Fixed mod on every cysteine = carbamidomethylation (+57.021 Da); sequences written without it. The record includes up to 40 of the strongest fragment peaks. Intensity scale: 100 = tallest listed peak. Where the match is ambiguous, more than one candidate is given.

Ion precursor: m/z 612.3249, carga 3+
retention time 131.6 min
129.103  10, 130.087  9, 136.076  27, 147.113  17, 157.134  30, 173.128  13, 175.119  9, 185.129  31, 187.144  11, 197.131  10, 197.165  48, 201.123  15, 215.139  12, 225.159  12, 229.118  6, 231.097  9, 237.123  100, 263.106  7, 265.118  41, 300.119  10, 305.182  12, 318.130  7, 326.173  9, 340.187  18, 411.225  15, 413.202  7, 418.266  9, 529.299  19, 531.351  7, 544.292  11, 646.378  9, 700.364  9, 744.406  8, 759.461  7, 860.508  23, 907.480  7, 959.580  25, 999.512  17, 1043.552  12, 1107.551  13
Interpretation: IALTESIAEYTVHM[Oxidation]IK (prob. 90%)
Intensity explained: 29%
Cleavages seen: 6 of 15
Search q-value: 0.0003
Source protein: Probable coatomer subunit gamma (copg-1, Q22498)
Protein's organism: Caenorhabditis elegans
Measured neutral mass: 1833.953 Da
Residues whose order the peaks leave open: I1-A2, L3-I7, A8-E9, T11-V12, H13-I15
Labelled peaks: 129.103 y1-H2O, 130.087 y1-NH3, 136.076 immonium Y, 147.113 y1, 157.134 a2, 185.129 b2, 300.119 internal TES-H2O, 318.130 internal TES, 544.292 y4, 744.406 y6, 907.480 y7, 1043.552 y9-CH4SO, 1107.551 y9

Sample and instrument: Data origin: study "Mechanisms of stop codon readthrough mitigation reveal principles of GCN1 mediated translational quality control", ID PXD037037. Species listed for the study: Caenorhabditis elegans and Homo sapiens. Digestion enzyme: trypsin. Instrument: Q Exactive HF (fragmentation by HCD).